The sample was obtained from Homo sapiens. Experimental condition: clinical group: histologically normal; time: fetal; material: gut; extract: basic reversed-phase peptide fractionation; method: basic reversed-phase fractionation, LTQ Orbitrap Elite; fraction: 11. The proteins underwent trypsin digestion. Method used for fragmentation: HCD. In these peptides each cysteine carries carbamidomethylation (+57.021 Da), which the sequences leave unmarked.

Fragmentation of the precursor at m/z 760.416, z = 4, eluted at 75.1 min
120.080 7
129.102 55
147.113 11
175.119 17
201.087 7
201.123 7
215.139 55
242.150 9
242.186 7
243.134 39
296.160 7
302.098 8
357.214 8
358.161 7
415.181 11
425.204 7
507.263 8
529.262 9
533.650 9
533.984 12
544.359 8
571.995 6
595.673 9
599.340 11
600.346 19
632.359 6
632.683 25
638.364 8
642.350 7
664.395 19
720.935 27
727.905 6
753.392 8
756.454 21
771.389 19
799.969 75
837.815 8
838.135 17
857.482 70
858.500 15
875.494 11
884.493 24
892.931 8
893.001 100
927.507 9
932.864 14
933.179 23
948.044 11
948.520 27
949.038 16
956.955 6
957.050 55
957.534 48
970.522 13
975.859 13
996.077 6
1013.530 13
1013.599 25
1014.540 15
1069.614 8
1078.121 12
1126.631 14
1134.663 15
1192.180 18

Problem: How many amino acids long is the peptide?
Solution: The peptide has 27 residues.

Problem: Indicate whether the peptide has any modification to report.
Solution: The answer is no.

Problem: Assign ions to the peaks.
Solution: y1 = 175.119, y4 = 544.359, y10++ = 600.346, y11++ = 664.395, y12++ = 720.935, y13++ = 756.454, y14++ = 799.969, y14+++ = 533.650, y15++ = 857.482, y15+++ = 571.995, y16++ = 893.001, y16+++ = 595.673, y17+++ = 638.364, y23+++ = 875.494, y26+++ = 975.859, b2 = 243.134, b4 = 415.181, b7 = 771.389, b9++ = 507.263, y16-NH3++ = 884.493, y17-NH3++ = 948.520, a2 = 215.139, EA internal = 201.087, LQ internal = 242.150, LK internal = 242.186, EGD internal = 302.098, DLK internal = 357.214, DLE internal = 358.161, y14+++ isotope = 533.984

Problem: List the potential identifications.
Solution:
1. LEGDLKDLELQADSAIKGREEAIKQLR (0.99)

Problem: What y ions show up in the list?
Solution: y1, y4, y10, y11, y12, y13, y14, y15, y16, y17, y23 and y26.

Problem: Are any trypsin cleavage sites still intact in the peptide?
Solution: Yes, 4; the enzyme did not cut after K6, K17, R19 and K24.

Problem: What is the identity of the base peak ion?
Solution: Ion: y16++. m/z: 893.001. Corresponds to the last 16 residues (ADSAIKGREEAIKQLR), charge 2+.